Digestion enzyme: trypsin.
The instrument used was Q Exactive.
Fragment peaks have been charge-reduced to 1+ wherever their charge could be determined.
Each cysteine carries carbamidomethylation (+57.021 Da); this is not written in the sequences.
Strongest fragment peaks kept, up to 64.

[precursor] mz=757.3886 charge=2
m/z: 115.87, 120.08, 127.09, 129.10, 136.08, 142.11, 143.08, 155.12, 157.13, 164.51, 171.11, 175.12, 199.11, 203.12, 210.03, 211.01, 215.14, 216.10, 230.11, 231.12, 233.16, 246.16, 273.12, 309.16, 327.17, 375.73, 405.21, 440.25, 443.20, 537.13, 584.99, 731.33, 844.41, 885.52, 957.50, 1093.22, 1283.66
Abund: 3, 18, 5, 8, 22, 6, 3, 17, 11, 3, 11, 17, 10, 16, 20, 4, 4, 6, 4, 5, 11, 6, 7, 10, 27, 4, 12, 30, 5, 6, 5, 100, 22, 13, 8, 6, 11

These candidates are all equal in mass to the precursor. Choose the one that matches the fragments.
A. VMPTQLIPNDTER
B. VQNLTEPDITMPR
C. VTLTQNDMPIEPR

Selected: A, VMPTQLIPNDTER. How many b and y ions match? 7 for A, 1 for B and 1 for C.

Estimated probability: 99%
Peak identities: 731.33 is y6 | 440.25 is PTQL internal | 327.17 is PTQ internal | 844.41 is y7 | 175.12 is y1 | 203.12 is a2 | 405.21 is y3 | 1283.66 is y11 | 309.16 is PTQ-H2O internal | 957.50 is y8 | 231.12 is b2